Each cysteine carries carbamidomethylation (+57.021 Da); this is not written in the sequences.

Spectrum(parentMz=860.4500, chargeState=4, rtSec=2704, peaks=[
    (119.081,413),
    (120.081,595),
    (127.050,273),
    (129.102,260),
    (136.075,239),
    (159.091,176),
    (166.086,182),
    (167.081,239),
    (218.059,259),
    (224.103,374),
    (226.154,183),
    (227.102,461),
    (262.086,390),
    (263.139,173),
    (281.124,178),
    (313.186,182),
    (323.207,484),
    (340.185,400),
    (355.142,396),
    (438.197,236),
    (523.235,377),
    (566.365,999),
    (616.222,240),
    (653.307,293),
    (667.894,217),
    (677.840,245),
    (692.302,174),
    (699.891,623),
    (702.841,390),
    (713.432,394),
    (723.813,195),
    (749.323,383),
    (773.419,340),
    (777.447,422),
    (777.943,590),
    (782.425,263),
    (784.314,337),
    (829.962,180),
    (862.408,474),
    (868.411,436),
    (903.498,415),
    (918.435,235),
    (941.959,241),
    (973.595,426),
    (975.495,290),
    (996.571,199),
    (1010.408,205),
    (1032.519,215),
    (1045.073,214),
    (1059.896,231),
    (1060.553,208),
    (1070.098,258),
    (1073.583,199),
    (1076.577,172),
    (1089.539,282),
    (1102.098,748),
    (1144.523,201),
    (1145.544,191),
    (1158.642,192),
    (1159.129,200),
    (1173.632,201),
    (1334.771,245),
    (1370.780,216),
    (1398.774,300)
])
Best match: TCPPCPAPELLGGPSVFLFPPKPKDTLM(+15.99)ISR [0.99]
Mods: oxidation on M28
Elemental formula: C156H248N38O43S3
Theoretical neutral mass: 3437.7550 Da
Backbone bonds with an ion: 14 of 30
Residues the ladder does not order: T1-C2, P3-C5, P6-A7, P8-E9, P14-V16, P20-K22, P23-I29, S30-R31
What each peak is: imm(F) (120.081), b2 (262.086), int(PPK) (323.207), int(PEL) (340.185), int(CPP) (355.142), int(PPCPA) (523.235), b5 (616.222), y12-CH4SO++ (667.894), y12++ (699.891), y13++ (773.419), b7 (784.314), y14++ (829.962), y15++ (903.498), b9 (1010.408), y18++ (1045.073), b29+++ (1059.896), y20-CH4SO++ (1070.098), y19++ (1073.583), y9 (1076.577), y20++ (1102.098), y21++ (1158.642), y12-CH4SO (1334.771), y12 (1398.774)

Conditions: Material from Homo sapiens was analysed. Sample details: material: urine; clinical group: healthy; extract: protein fraction (ultrafiltration retentate, digested); fraction: fraction 6; method: LC-MS/MS, Q Exactive. Fragmentation = HCD.